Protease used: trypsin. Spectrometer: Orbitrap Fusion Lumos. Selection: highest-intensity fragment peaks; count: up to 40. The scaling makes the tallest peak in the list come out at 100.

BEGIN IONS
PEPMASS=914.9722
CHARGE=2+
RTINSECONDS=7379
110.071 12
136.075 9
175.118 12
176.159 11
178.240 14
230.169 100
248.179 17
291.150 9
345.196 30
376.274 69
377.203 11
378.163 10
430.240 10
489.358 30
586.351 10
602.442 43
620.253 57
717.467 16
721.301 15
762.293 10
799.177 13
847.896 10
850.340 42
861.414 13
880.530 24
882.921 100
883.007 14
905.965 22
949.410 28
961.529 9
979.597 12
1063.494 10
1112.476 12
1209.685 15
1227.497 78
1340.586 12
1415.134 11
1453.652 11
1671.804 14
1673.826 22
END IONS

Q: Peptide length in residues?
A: 11 amino acid residues.

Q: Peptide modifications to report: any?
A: Yes, the following: a TMT 6/10/11-plex tag on the N-terminus, carbamidomethylation on C2 and a TMT 6/10/11-plex tag on K11.

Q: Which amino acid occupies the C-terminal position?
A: Lysine, K.

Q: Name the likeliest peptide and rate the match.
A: [+229.1629]-DC[+57.0215]DTEVYDIIK[+229.1629]
Confidence: high, 99%

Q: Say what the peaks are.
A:
immonium Y	136.08
whole tag	230.17
b1	345.20
y1	376.27
int. VYD	378.16
y2	489.36
y3	602.44
b3	620.25
y4	717.47
b4	721.30
b5	850.34
y5	880.53
precursor-H2O++	905.97
b6	949.41
y6	979.60
b7	1112.48
y8	1209.69
b8	1227.50
b9	1340.59
b10	1453.65

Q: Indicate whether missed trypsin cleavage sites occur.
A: None were missed.